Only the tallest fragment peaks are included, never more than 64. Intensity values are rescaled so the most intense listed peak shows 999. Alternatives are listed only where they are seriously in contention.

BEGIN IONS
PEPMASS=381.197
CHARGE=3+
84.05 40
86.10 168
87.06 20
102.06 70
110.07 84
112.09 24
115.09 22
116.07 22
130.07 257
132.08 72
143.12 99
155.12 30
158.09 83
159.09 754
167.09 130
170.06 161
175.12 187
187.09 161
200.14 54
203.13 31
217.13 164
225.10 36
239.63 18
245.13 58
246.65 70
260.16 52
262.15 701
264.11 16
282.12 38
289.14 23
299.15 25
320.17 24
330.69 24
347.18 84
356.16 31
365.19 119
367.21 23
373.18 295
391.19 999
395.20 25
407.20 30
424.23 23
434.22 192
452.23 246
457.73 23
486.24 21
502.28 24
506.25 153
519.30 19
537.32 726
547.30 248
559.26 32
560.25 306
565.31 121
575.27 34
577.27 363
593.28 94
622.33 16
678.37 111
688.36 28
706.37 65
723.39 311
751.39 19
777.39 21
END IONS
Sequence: [Carbamidomethyl]-GIHSLWESR
Probability: 45%
Could also be: GIH[Carbamidomethyl]SLWESR (25%); something else (30%)
Fragment assignments (first sequence): 175.12 y1; 262.15 y2; 391.19 y3; 577.27 y4; 289.14 y4++; 777.39 y6; 457.73 y7++; 365.19 b3; 452.23 b4; 565.31 b5; 751.39 b6; 158.09 y1-NH3; 245.13 y2-NH3; 373.18 y3-H2O; 559.26 y4-H2O; 560.25 y4-NH3; 347.18 b3-H2O; 434.22 b4-H2O; 547.30 b5-H2O; 87.06 a1; 200.14 a2; 424.23 a4; 537.32 a5; 723.39 a6; 225.10 internal HS; 84.05 imm(E-H2O); 86.10 imm(L/I); 102.06 imm(E); 110.07 imm(H); 112.09 imm(R-NH3); 159.09 imm(W)

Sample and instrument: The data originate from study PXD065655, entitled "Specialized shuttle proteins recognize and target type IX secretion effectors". Source species: Flavobacterium johnsoniae. Recorded for this sample: strain: CJ1827 (streptomycin-resistant derivative of ATCC 17061); material: cell lysate; medium: Casitone Yeast Extract (CYE); extract: anti-GFP co-immunoprecipitation after DSSO cross-linking. Proteolysis: trypsin. The instrument in this experiment was Q Exactive Plus. Fragment m/z values are singly charged equivalents where a charge could be assigned, and as recorded otherwise.